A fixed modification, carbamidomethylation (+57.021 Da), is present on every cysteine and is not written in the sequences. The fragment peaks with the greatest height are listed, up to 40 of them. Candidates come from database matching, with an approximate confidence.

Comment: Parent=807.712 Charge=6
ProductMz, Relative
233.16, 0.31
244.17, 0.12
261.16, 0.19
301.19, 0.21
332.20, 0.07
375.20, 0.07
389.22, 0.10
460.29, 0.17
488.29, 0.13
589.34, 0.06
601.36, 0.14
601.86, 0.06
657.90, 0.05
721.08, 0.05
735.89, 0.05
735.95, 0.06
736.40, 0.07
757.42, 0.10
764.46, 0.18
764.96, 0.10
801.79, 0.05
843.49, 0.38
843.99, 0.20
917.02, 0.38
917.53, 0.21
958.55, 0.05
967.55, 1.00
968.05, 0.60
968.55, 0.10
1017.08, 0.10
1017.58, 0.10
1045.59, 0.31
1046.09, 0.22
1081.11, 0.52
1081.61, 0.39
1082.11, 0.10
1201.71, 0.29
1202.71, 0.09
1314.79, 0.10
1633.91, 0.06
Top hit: unidentified
Measured neutral mass: 4840.228 Da

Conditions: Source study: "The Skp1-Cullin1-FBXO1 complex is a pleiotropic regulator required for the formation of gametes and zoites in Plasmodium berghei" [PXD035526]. This one is from Plasmodium berghei anka. Sample details: strain: ANKA; extract: anti-HA co-immunoprecipitation. Low-resolution MS/MS; allow 0.5 m/z on fragment masses.